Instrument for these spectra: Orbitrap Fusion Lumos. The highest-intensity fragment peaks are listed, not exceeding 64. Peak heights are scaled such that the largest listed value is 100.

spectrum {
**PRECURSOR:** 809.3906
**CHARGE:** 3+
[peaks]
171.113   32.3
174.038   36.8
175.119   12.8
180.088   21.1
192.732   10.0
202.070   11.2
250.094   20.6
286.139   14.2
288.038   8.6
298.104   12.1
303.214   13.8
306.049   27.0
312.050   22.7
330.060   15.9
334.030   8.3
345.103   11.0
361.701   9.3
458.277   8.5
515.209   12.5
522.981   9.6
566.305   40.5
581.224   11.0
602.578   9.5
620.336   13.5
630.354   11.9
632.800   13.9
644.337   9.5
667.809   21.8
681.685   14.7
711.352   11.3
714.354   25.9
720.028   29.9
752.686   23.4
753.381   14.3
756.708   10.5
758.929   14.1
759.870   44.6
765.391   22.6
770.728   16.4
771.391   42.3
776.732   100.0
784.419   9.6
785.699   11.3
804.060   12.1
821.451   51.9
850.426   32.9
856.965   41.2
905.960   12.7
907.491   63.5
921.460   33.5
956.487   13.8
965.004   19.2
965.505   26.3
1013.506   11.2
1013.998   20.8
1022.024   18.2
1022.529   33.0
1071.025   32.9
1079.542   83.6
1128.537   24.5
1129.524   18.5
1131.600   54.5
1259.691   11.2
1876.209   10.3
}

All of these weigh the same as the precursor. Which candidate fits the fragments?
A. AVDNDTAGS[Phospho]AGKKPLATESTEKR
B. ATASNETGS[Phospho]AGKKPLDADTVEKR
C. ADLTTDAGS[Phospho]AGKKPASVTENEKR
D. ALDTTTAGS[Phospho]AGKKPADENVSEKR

A; AVDNDTAGS[Phospho]AGKKPLATESTEKR. Ion matches (b and y): 17 for A, 2 for B, 3 for C and 3 for D.

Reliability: 0.99
Fragment matches:
ion	m/z
y1	175.12
y2	303.21
y5	620.34
y7	850.43
y8	921.46
y10	1131.60
y10(2+)	566.31
y11	1259.69
y11(2+)	630.35
y17(2+)	905.96
y18(2+)	956.49
y19(2+)	1014.00
y20(2+)	1071.03
y20(3+)	714.35
y21(2+)	1128.54
y21(3+)	752.69
b2	171.11
b3	286.14
b5	515.21
y16-H3PO4(2+)	821.45
y17-H3PO4(2+)	856.97
y18-H3PO4(2+)	907.49
y19-H3PO4(2+)	965.00
y20-H3PO4(2+)	1022.02
y21-H3PO4(2+)	1079.54
b21-H3PO4(2+)	1013.51
precursor-H3PO4(3+)	776.73
int DND	345.10
y19-H3PO4(2+) 13C	965.51
y20-H3PO4(2+) 13C	1022.53